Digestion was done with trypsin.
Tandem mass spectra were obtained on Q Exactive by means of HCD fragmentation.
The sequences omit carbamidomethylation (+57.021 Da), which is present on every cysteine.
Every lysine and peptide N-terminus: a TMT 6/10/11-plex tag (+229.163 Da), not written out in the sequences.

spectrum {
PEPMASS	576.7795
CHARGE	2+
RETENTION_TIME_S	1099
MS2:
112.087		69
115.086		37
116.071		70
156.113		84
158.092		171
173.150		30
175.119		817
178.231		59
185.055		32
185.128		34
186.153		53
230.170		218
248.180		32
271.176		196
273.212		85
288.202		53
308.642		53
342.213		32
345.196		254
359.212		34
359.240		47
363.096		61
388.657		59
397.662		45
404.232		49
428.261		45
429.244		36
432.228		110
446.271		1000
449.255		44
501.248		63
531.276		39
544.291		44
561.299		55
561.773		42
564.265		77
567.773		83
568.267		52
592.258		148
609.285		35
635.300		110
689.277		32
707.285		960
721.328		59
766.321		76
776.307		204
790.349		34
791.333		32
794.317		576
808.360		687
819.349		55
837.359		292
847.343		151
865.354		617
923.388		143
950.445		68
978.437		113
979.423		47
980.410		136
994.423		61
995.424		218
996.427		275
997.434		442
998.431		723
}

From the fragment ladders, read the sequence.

The precursor has m/z 576.7795 and charge 2+, which gives a neutral mass of 1151.544 Da.

Stepping through the y ions from the C-terminus, beginning from water plus a proton (19.018):
y1 175.119: +156.101 = R
y2 288.202: +113.083 = L/I
y3 359.240: +71.038 = A
y4 446.271: +87.031 = S
y5 561.299: +115.028 = D
y6 721.328: +160.029 = C(+57.02)
y7 808.360: +87.032 = S
End of the y ladder to MH+: 344.19 = D with the terminal +229.16

Series: b; read from: N-terminus; start: a proton (1.007):
b1 345.196: +344.189 = D with the terminal +229.16
b2 432.228: +87.032 = S
b3 592.258: +160.030 = C(+57.02)
b4 707.285: +115.027 = D
b5 794.317: +87.032 = S
b6 865.354: +71.037 = A
b7 978.437: +113.083 = L/I
Mass difference, last b ion to MH+ minus H2O: 156.10 = R

Calculated mass 1151.544 Da; matched peptide DSCDSALR. The masses do not tell L from I, so that choice is not read from the ladders.

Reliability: near certain, 99%
Peak identities:
ion	m/z
imm(R-NH3)	112.09
y1-NH3	158.09
y1	175.12
AL internal	185.13
intact tag	230.17
y2-NH3	271.18
y2	288.20
y3-NH3	342.21
b1	345.20
y3	359.24
SCD internal	363.10
a2	404.23
y4-H2O	428.26
y4-NH3	429.24
b2	432.23
y4	446.27
y5	561.30
a3	564.27
p-H2O++	567.77
p-NH3++	568.27
b3	592.26
b4-H2O	689.28
b4	707.29
y6	721.33
a5	766.32
b5-H2O	776.31
y7-H2O	790.35
y7-NH3	791.33
b5	794.32
y7	808.36
a6	837.36
b6-H2O	847.34
b6	865.35
a7	950.45
b7	978.44